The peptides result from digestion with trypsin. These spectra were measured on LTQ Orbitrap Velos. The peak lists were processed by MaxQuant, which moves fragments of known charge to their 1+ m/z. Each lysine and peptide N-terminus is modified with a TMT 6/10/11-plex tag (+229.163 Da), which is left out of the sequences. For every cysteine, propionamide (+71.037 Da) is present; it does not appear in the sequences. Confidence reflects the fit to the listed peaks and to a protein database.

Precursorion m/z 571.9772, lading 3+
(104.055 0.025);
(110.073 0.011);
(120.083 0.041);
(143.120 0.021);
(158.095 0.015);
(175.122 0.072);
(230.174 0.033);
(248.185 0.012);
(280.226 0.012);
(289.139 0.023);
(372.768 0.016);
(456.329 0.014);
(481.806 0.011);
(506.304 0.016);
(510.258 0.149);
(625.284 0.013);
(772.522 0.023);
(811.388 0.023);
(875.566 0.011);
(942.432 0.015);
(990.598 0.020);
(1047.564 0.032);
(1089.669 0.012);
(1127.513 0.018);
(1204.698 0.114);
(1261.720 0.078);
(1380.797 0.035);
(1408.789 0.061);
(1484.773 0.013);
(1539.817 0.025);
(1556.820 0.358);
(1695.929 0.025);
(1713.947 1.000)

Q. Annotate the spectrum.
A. {"immonium M": 104.06, "immonium F": 120.08, "y1-NH3": 158.10, "y1": 175.12, "cleaved tag": 230.17, "y2-NH3": 289.14, "y4": 510.26, "y5": 625.28, "b3": 772.52, "y7": 811.39, "y8": 942.43, "b5": 990.60, "b6": 1089.67, "y10": 1127.51, "b7": 1204.70, "b8": 1261.72, "a9": 1380.80, "b9": 1408.79, "precursor": 1713.95}

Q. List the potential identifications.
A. KGQMSVDGFMR
P(correct): 99%

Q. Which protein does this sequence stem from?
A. 1-phosphatidylinositol 4,5-bisphosphate phosphodiesterase beta-1 (Plcb1, Q9Z1B3), residues 287 to 297; the same sequence is also encoded elsewhere (other genes: 1).

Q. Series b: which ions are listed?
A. b3, b5, b6, b7, b8 and b9.

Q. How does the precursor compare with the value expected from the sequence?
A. m/z (calc) = 571.9775; error = -0.6 ppm.